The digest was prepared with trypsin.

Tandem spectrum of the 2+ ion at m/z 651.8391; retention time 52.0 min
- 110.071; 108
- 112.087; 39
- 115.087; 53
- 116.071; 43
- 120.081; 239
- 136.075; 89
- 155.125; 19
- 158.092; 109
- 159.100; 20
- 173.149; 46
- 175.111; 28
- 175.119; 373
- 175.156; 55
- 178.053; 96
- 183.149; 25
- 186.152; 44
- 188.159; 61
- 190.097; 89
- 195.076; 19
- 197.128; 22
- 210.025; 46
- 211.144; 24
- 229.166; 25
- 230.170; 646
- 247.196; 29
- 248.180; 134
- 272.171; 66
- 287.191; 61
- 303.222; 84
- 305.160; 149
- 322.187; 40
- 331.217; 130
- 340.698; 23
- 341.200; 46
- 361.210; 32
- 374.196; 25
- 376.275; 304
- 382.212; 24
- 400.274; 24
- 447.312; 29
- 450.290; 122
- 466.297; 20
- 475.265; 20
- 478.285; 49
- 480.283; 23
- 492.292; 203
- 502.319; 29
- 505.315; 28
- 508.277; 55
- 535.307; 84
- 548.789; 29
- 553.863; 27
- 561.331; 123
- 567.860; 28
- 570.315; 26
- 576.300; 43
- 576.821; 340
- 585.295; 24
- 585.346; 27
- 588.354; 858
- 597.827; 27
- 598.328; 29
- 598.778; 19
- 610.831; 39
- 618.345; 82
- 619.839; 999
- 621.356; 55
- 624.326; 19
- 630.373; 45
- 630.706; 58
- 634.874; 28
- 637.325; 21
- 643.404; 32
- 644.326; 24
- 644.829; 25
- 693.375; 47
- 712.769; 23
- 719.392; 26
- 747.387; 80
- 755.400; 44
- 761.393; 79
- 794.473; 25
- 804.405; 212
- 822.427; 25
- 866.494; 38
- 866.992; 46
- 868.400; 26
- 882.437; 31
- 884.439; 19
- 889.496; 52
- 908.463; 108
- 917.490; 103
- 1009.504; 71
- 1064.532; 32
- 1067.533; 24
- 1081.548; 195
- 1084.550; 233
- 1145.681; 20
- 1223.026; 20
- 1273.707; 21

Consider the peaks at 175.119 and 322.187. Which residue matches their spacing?
A difference of 147.068 is observed; it matches phenylalanine (F), residue mass 147.068.

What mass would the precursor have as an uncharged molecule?
Take the m/z, subtract 1.00728, multiply what remains by 2, and you get 1301.664 Da.

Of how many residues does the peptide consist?
Peptide length = 9 residues.

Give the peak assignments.
175.12: y1, 322.19: y2, 492.29: y4, 331.22: b1, 478.29: b2, 535.31: b3, 868.40: b6, 158.09: y1-NH3, 305.16: y2-NH3, 475.27: y4-NH3, 761.39: y7-CH4SO, 908.46: y8-CH4SO, 618.35: b4-CH4SO, 747.39: b5-CH4SO, 804.41: b6-CH4SO, 917.49: b7-CH4SO, 303.22: a1, 450.29: a2, 619.84: p-CH4SO++, 112.09: imm R-NH3, 120.08: imm F, 230.17: cleaved tag

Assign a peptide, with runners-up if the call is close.
(tmt)-TFGM(ox)EGLFR (0.99)

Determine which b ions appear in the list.
b1, b2, b3 and b6.

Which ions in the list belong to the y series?
y1, y2 and y4.